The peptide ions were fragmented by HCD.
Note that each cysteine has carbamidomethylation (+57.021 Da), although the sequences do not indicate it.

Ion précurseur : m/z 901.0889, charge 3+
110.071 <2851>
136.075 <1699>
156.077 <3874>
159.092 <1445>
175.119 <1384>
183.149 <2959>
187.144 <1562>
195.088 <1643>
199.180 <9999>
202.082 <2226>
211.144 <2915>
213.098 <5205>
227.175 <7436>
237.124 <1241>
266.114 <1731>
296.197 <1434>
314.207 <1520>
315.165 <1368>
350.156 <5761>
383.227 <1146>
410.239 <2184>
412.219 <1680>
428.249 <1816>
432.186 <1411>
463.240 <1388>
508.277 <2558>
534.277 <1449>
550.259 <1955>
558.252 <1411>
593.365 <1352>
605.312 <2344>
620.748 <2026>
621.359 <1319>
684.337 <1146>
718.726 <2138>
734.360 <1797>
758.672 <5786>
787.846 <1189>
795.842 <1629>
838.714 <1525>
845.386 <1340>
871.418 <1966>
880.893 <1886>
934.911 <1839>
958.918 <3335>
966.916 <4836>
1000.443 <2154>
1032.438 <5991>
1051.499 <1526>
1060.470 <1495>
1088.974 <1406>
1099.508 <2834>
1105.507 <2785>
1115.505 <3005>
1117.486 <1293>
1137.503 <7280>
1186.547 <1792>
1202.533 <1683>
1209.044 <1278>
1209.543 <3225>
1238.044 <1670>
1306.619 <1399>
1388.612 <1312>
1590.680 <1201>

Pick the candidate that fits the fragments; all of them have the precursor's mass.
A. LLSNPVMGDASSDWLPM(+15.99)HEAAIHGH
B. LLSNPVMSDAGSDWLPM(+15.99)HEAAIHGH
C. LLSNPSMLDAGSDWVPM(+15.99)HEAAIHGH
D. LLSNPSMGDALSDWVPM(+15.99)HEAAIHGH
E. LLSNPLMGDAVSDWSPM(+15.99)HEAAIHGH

E fits best. Looking at matched b and y ions, we get 16 for A, 16 for B, 16 for C, 16 for D and 23 for E.

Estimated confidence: 99%
Peak annotations: imm. H 110.071; y1 156.077; imm. W 159.092; internal-PL-28 183.149; y2-18 195.088; a2 199.180; internal-SN 202.082; internal-PL 211.144; y2 213.098; b2 227.175; b3-18 296.197; b3 314.207; internal-LSN 315.165; y3 350.156; b4-18 410.239; internal-LSNP 412.219; b4 428.249; y4 463.240; b5-17 508.277; y5 534.277; y10^2 558.252; y6 605.312; b6-17 621.359; y7 734.360; y14^2 795.842; y8 871.418; y16^2 880.893; y18-64^2 934.911; y18^2 966.916; y9-18 1000.443; y19^2 1032.438; y10-64 1051.499; y20^2 1088.974; y21-64^2 1105.507; y10 1115.505; y21^2 1137.503; y11 1202.533; y23^2 1238.044; y12 1388.612; y14 1590.680